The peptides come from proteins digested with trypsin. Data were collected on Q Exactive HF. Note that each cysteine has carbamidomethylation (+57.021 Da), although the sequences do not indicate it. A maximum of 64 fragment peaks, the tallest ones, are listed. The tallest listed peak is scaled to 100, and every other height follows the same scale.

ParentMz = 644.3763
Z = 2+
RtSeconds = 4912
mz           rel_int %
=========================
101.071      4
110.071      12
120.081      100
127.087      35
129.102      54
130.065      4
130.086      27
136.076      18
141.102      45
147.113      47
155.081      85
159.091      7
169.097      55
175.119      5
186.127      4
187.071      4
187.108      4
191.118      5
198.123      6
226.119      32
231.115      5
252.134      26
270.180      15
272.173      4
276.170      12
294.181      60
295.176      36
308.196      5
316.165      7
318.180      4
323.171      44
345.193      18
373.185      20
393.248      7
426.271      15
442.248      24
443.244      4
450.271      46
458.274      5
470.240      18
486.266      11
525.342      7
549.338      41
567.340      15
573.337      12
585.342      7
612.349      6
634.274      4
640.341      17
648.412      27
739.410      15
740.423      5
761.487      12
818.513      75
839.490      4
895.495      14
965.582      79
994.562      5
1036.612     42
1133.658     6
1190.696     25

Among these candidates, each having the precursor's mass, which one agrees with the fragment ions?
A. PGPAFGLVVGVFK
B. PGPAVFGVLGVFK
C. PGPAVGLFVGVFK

A
The b and y ion matches total 21 for A, 14 for B and 16 for C.

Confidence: very strong
Identified fragments: Imm-F = 120.08 | b2 = 155.08 | y9 = 965.58 | y8 = 818.51 | y2 = 294.18 | internal-PA = 169.10 | y1-H2O = 129.10 | y1 = 147.11 | y4 = 450.27 | internal-PA-CO = 141.10 | b4 = 323.17 | y10 = 1036.61 | y5 = 549.34 | a4 = 295.18 | a2 = 127.09 | internal-GPA = 226.12 | y1-NH3 = 130.09 | y6 = 648.41 | b3 = 252.13 | y12 = 1190.70 | internal-GPAF = 373.19 | b5 = 470.24 | b7 = 640.34 | internal-GLV = 270.18 | y11++ = 567.34 | b8 = 739.41 | b10 = 895.50 | y2-H2O = 276.17 | y7 = 761.49 | y3 = 393.25 | internal-PAF = 316.17 | internal-PAFGLV = 585.34 | a7 = 612.35 | y11 = 1133.66 | b11 = 994.56 | internal-FGL = 318.18